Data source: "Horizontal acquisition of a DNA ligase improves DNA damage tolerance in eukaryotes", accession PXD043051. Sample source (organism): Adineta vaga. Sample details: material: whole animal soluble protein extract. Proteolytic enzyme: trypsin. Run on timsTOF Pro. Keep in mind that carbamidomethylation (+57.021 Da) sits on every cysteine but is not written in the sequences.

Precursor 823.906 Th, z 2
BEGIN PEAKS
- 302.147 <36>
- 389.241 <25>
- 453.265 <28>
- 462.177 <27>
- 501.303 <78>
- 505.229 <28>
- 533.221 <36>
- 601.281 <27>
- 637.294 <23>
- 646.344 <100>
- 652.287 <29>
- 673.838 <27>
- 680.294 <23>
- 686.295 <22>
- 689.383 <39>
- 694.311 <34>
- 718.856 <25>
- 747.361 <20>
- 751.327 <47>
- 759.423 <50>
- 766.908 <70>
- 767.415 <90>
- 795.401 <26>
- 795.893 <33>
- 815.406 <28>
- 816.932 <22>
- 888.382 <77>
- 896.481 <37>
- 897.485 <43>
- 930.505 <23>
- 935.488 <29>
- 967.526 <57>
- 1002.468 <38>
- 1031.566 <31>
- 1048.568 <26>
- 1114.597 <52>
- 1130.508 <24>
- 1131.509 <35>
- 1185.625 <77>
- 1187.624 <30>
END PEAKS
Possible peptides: {"GPFCAFAHIEQELK": "very high, 99%"}
PTMs: only the fixed ones
Molecular formula: C75H111N19O21S
Calculated mass: 1645.7923 Da
Share of listed intensity explained: 48%
Bond coverage: 11 of 13
Precursor neutral mass: 1645.797 Da
Order taken from the database: P2-F3, L13-K14
Peak assignments: 389.241 [y3], 646.344 [y5], 759.423 [y6], 896.481 [y7], 967.526 [y8], 1114.597 [y9], 1185.625 [y10], 795.401 [y13++], 302.147 [b3], 462.177 [b4], 533.221 [b5], 680.294 [b6], 751.327 [b7], 888.382 [b8], 1130.508 [b10], 694.311 [b12++], 815.406 [p-NH3++]